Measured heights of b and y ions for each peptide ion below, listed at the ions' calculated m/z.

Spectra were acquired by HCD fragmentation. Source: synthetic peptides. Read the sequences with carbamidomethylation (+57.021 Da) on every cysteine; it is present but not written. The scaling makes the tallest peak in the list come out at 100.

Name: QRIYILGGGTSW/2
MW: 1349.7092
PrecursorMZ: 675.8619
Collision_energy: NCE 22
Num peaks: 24
205.097 65 y1
285.167 12 b2
292.129 100 y2
393.177 11 y3
398.251 10 b3
450.198 8 y4
451.266 2 b8++
479.777 8 b9++
507.220 14 y5
530.301 23 b10++
561.314 21 b4
564.241 78 y6
573.817 32 b11++
674.398 70 b5
677.325 65 y7
787.482 92 b6
790.409 15 y8
844.504 21 b7
901.525 15 b8
953.473 5 y9
958.547 18 b9
1059.595 65 b10
1066.557 6 y10
1146.627 55 b11

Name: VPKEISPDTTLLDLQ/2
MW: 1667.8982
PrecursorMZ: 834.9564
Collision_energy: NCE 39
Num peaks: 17
147.076 100 y1
197.128 11 b2
260.160 34 y2
325.223 9 b3
375.187 2 y3
433.735 2 b8++
454.266 21 b4
488.271 1 y4
534.782 5 b10++
567.350 17 b5
654.382 21 b6
751.435 1 b7
866.462 6 b8
967.509 6 b9
1068.557 14 b10
1181.641 7 b11
1409.752 4 b13

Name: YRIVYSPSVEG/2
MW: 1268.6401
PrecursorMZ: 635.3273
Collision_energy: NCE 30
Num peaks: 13
205.082 42 y2
304.150 18 y3
320.172 9 b2
391.713 11 b6++
433.256 4 b3
440.240 16 b7++
483.756 16 b8++
488.235 36 y5
532.324 33 b4
695.388 56 b5
782.420 100 b6
966.504 100 b8
1065.573 87 b9

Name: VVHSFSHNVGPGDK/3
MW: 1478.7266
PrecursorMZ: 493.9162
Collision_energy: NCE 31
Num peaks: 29
147.113 38 y1
199.144 21 b2
262.140 8 y2
319.161 4 y3
336.203 28 b3
343.677 1 y7++
397.701 14 b7++
412.206 11 y8++
416.214 25 y4
423.235 4 b4
454.722 39 b8++
455.723 18 y9++
473.235 75 y5
504.257 4 b9++
529.257 9 y10++
532.767 6 b10++
572.304 30 y6
572.773 64 y11++
609.804 3 b12++
641.302 100 y12++
657.336 8 b6
667.318 4 b13++
686.347 39 y7
690.836 10 y13++
794.394 3 b7
823.406 5 y8
910.438 10 y9
1057.506 9 y10
1144.538 8 y11

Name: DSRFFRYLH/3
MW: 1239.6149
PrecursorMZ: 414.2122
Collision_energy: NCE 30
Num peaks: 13
156.077 100 y1
203.066 4 b2
269.161 4 y2
359.167 6 b3
368.200 4 y5++
405.206 51 b6++
432.224 4 y3
441.735 13 y6++
486.738 41 b7++
506.236 5 b4
543.280 57 b8++
563.301 4 y8++
972.469 3 b7

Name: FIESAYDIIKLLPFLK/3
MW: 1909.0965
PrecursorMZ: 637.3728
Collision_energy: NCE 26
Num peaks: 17
147.113 2 y1
260.197 1 y2
261.160 14 b2
390.202 2 b3
504.318 6 y4
542.878 1 y9++
600.392 1 y10++
617.402 2 y5
681.923 5 y11++
717.442 5 y12++
730.486 3 y6
760.958 22 y13++
825.479 100 y14++
858.581 3 y7
882.021 8 y15++
971.665 3 y8
1199.776 1 y10

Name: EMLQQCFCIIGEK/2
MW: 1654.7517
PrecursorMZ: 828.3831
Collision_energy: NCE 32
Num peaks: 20
147.113 30 y1
261.090 73 b2
276.155 7 y2
333.177 100 y3
374.174 13 b3
446.261 59 y4
502.233 5 b4
513.741 2 y8++
559.345 20 y5
577.770 3 y9++
630.292 5 b5
641.800 2 y10++
698.342 4 y11++
719.376 35 y6
790.322 2 b6
866.444 35 y7
1026.475 60 y8
1154.533 52 y9
1282.592 21 y10
1395.676 8 y11

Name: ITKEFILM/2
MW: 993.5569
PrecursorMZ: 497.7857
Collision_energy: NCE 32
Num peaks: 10
150.058 100 y1
215.139 10 b2
263.142 45 y2
343.234 6 b3
472.277 15 b4
619.345 53 b5
732.429 68 b6
780.432 13 y6
845.513 7 b7
881.480 20 y7

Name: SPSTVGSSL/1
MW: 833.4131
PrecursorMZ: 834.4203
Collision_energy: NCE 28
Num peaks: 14
185.092 26 b2
219.134 9 y2
272.124 10 b3
306.166 7 y3
363.187 10 y4
373.172 72 b4
462.256 45 y5
472.240 100 b5
529.262 47 b6
563.304 28 y6
616.294 41 b7
650.336 5 y7
703.326 26 b8
747.388 17 y8

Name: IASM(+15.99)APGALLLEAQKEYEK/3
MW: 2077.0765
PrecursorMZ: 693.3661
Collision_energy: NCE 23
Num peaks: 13
147.113 3 y1
185.128 36 b2
272.160 11 b3
419.196 6 b4
490.233 11 b5
682.377 3 y11++
794.933 94 y14++
830.451 58 y15++
895.452 3 y7
903.969 19 y16++
947.485 100 y17++
983.004 33 y18++
1024.495 3 y8

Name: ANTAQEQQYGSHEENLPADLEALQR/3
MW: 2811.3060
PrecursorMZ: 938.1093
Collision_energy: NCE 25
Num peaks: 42
175.119 3 y1
186.087 12 b2
287.135 15 b3
303.178 3 y2
358.172 10 b4
416.262 3 y3
486.231 6 b5
487.299 6 y4
506.775 43 y9++
563.317 4 y10++
615.273 6 b6
616.341 7 y5
722.808 2 b13++
729.425 10 y6
743.332 3 b7
787.329 4 b14++
817.910 4 y14++
844.351 12 b15++
844.452 8 y7
861.426 3 y15++
871.390 5 b8
889.937 20 y16++
900.893 33 b16++
915.489 7 y8
971.469 17 y17++
1012.542 100 y9
1034.454 5 b9
1035.498 9 y18++
1042.451 1 b19++
1099.527 13 y19++
1125.626 6 y10
1164.049 25 y20++
1228.078 26 y21++
1239.669 6 y11
1255.575 3 b23++
1263.596 15 y22++
1314.120 7 y23++
1315.566 2 b12
1368.712 2 y12
1444.609 1 b13
1497.754 2 y13
1800.778 4 b16

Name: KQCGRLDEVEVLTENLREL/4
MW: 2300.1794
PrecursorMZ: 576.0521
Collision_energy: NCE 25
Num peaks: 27
132.102 6 y1
322.690 3 y5++
387.211 3 y6++
405.864 2 b10+++
417.246 11 y3
429.716 2 b7++
437.735 13 y7++
438.887 3 b11+++
476.582 2 b12+++
494.277 4 y8++
510.264 13 b13+++
530.330 9 y4
543.772 5 b9++
608.293 46 b10++
628.988 2 b16+++
644.373 30 y5
657.827 100 b11++
681.021 5 b17+++
714.369 41 b12++
724.036 8 b18+++
725.035 2 y18+++
764.893 9 b13++
773.415 18 y6
829.414 3 b14++
874.463 23 y7
886.436 3 b15++
987.547 2 y8

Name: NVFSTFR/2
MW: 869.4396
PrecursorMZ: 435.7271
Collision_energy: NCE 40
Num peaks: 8
175.119 48 y1
214.119 13 b2
322.187 13 y2
361.187 1 b3
423.235 13 y3
510.267 55 y4
657.336 100 y5
756.404 3 y6